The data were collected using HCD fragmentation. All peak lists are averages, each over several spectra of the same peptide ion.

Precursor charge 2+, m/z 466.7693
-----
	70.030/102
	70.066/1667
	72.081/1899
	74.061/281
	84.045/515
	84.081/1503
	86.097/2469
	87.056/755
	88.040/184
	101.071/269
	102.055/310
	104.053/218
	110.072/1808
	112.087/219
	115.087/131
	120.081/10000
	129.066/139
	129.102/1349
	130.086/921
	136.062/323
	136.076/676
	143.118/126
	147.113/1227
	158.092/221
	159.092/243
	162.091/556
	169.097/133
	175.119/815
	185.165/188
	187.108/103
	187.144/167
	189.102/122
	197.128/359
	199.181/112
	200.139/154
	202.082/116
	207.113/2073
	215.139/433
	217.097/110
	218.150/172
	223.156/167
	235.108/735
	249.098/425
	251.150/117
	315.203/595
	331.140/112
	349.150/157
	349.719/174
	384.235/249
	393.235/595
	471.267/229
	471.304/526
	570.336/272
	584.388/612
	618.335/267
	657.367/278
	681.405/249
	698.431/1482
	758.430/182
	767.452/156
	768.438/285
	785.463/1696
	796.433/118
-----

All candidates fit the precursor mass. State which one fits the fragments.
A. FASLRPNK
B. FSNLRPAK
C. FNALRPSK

Choose B, FSNLRPAK. b and y ions matched: 3 for A, 12 for B and 3 for C.

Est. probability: 0.99
Fragment assignments: 70.066 = imm. P | 84.081 = imm. K-NH3 | 86.097 = imm. L/I | 87.056 = imm. N | 112.087 = imm. R-NH3 | 120.081 = imm. F | 129.102 = y1-H2O | 130.086 = y1-NH3 | 147.113 = y1 | 169.097 = int PA | 200.139 = y2-H2O | 202.082 = int SN | 207.113 = a2 | 217.097 = b2-H2O | 218.150 = y2 | 235.108 = b2 | 315.203 = y3 | 331.140 = b3-H2O | 349.150 = b3 | 349.719 = y6++ | 384.235 = int NLR | 393.235 = y7++ | 471.267 = int SNLR | 471.304 = y4 | 584.388 = y5 | 618.335 = b5 | 681.405 = y6-NH3 | 698.431 = y6 | 767.452 = y7-H2O | 785.463 = y7